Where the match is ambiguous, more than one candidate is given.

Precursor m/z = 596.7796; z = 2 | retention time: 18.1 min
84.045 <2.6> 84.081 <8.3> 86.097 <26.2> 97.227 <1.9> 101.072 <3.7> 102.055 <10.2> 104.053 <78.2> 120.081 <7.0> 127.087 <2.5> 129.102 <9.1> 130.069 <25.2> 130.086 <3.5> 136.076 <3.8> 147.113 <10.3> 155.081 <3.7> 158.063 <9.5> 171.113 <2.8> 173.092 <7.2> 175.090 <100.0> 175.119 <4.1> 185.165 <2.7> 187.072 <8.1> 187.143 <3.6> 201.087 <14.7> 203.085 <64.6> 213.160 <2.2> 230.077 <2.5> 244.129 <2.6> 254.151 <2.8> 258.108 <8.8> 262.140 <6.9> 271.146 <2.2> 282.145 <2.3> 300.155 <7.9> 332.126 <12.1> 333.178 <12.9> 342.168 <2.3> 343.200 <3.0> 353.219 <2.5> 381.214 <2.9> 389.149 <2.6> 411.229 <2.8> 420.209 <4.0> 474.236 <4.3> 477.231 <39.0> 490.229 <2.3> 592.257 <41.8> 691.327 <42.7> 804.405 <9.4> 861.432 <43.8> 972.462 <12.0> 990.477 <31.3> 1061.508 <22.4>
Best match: MAEGLVDGSADK
Estimated probability: 99%
Mods: none
Chemical formula: C48H81N13O20S
Calculated mass: 1191.5442 Da
Bonds covered: 11 of 11
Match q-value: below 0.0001
Source protein: NADH dehydrogenase I, L subunit (MXAN_1082, Q1DDD1)
Position in protein: 259-270
Species: Myxococcus xanthus
Fragment annotation: 84.045 [immonium E-18], 84.081 [immonium K-17], 86.097 [immonium L/I], 102.055 [immonium E], 104.053 [immonium M], 129.102 [y1-18], 130.086 [y1-17], 147.113 [y1], 171.113 [internal GL], 173.092 [internal AE-28], 175.090 [a2], 185.165 [internal LV-28], 187.072 [internal EG], 201.087 [internal AE], 203.085 [b2], 213.160 [internal LV], 244.129 [y2-18], 258.108 [internal AEG], 262.140 [y2], 282.145 [internal EGL-18], 300.155 [internal EGL], 332.126 [b3], 333.178 [y3], 389.149 [b4], 420.209 [y4], 477.231 [y5], 592.257 [y6], 691.327 [y7], 804.405 [y8], 861.432 [y9], 972.462 [y10-18], 990.477 [y10], 1061.508 [y11]

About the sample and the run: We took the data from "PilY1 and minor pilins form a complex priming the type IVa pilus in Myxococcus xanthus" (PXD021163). This one is from Myxococcus xanthus DK 1622. Sample details: strain: DK1622 derivative. Proteins were subjected to digestion with trypsin. Instrument: Q Exactive.